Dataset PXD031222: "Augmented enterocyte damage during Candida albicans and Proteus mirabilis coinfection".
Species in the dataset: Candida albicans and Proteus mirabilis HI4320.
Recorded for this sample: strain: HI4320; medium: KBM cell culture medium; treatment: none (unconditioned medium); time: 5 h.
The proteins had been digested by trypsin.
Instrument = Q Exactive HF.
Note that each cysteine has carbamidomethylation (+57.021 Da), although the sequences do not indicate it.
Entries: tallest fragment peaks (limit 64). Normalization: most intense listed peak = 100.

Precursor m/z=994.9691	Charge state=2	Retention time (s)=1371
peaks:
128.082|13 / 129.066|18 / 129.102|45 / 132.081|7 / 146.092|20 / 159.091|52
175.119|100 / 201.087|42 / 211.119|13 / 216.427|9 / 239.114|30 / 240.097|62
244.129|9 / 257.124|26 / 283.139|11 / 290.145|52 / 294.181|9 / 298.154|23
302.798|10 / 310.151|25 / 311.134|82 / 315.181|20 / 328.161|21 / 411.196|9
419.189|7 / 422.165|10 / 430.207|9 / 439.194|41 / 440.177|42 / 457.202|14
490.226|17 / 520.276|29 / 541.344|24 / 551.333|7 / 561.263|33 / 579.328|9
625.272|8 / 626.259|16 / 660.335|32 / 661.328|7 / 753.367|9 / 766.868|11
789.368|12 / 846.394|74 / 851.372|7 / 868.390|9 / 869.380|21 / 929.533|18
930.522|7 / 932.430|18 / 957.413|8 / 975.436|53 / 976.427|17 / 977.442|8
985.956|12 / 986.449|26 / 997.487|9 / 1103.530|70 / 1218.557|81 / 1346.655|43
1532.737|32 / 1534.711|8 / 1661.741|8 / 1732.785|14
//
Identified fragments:
175.12: y1
311.13: b3-NH3
1218.56: y11
846.39: y8
1103.53: y10
240.10: b2-NH3
975.44: y9
159.09: immonium W
290.15: y2
1346.66: y12
440.18: b4-NH3
201.09: internal AE
439.19: b4-H2O
561.26: y5
1532.74: y13
660.34: y6
239.11: b2-H2O
986.45: p-NH3++
257.12: b2
310.15: b3-H2O
328.16: b3
869.38: b7-NH3
315.18: internal WK
490.23: y4
626.26: b5-NH3
457.20: b4
985.96: p-H2O++
789.37: y7
766.87: y13++
244.13: internal KD
753.37: b6-H2O
430.21: internal WKD
868.39: b7-H2O
625.27: b5-H2O
419.19: y3
Rank 1: QQAEWKDKEGEVAAEDR [confident]
Chemical formula: C83H129N25O32
Precursor error: +0.1 ppm
Matched intensity: 75%
Backbone bonds with an ion: 15 of 16
Protein match: Trigger factor (tig, B4EU52)
Protein positions: 147-163
Protein's organism: Proteus mirabilis
Residues whose order the peaks leave open: none